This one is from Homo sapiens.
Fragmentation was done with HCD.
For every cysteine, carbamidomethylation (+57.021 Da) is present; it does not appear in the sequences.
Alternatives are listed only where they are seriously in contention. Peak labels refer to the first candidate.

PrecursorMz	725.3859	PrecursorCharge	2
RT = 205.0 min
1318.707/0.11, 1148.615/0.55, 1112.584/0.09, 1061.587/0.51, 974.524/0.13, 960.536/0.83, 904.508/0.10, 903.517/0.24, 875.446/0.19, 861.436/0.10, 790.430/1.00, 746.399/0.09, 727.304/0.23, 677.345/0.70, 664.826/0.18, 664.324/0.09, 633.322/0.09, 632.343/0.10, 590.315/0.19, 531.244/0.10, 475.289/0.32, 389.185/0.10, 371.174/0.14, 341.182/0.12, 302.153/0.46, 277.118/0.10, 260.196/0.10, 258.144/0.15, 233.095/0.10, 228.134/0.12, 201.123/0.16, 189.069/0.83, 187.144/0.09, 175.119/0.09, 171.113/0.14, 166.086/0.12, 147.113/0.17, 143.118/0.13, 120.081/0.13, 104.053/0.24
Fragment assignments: {"y7+": 790.430, "y9+": 960.536, "b2+": 189.069, "y6+": 677.345, "y11+": 1148.615, "y10+": 1061.587, "b3+": 302.153, "y4+": 475.289, "imm M": 104.053, "y8+": 903.517, "y5+": 590.315, "y1+": 147.113, "int. LS": 201.123, "int. GLS": 258.144, "b4-H2O+": 371.174, "int. GL": 171.113, "int. GL-CO": 143.118, "y2+": 260.196, "b4+": 389.185}
Rank 1: MGLSTGIISDSQIK
Confidence in the match: 99%
Close rivals: none
Formula: C61H108N16O22S; Calculated monoisotopic mass: 1448.7545 Da; Error: +1.9 ppm; Matched intensity: 74%; Bonds covered: 11 of 13; Protein match: Coagulation factor V (F5, P12259); Order taken from the database: M1-G2, S11-Q12